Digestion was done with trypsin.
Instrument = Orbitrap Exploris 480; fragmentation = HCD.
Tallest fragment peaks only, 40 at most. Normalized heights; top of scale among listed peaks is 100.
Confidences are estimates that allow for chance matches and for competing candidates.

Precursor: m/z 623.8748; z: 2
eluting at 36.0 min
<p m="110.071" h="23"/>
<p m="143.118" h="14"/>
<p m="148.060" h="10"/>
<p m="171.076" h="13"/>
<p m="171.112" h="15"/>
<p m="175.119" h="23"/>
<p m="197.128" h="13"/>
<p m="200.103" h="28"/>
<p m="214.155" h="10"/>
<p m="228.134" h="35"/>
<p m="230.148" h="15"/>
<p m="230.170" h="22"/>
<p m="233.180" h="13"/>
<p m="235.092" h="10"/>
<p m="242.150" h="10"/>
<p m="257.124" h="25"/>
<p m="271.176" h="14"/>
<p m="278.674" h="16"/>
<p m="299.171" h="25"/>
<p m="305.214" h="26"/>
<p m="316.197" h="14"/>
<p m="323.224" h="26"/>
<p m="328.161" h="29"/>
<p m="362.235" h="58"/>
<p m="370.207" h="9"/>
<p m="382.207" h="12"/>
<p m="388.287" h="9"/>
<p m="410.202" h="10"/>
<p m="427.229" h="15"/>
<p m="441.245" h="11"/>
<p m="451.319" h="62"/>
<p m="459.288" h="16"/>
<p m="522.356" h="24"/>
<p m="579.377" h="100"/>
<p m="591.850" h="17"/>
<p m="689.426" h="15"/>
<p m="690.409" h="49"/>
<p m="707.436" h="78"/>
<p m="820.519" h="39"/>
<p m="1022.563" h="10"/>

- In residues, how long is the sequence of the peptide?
  Peptide length = 10 residues.

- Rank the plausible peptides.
  VAGAQIQGAK(+304.21) (0.99)

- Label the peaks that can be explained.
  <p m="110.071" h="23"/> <?>
<p m="143.118" h="14"/> <a2>
<p m="148.060" h="10"/> <?>
<p m="171.076" h="13"/> <?>
<p m="171.112" h="15"/> <b2>
<p m="175.119" h="23"/> <?>
<p m="197.128" h="13"/> <?>
<p m="200.103" h="28"/> <internal AQ>
<p m="214.155" h="10"/> <internal QI-CO>
<p m="228.134" h="35"/> <b3>
<p m="230.148" h="15"/> <?>
<p m="230.170" h="22"/> <?>
<p m="233.180" h="13"/> <?>
<p m="235.092" h="10"/> <?>
<p m="242.150" h="10"/> <internal QI>
<p m="257.124" h="25"/> <internal GAQ>
<p m="271.176" h="14"/> <a4>
<p m="278.674" h="16"/> <?>
<p m="299.171" h="25"/> <b4>
<p m="305.214" h="26"/> <tag ion>
<p m="316.197" h="14"/> <?>
<p m="323.224" h="26"/> <?>
<p m="328.161" h="29"/> <internal AGAQ>
<p m="362.235" h="58"/> <?>
<p m="370.207" h="9"/> <internal QIQ>
<p m="382.207" h="12"/> <?>
<p m="388.287" h="9"/> <?>
<p m="410.202" h="10"/> <b5-NH3>
<p m="427.229" h="15"/> <b5>
<p m="441.245" h="11"/> <internal AQIQ>
<p m="451.319" h="62"/> <y1>
<p m="459.288" h="16"/> <?>
<p m="522.356" h="24"/> <y2>
<p m="579.377" h="100"/> <y3>
<p m="591.850" h="17"/> <?>
<p m="689.426" h="15"/> <y4-H2O>
<p m="690.409" h="49"/> <y4-NH3>
<p m="707.436" h="78"/> <y4>
<p m="820.519" h="39"/> <y5>
<p m="1022.563" h="10"/> <?>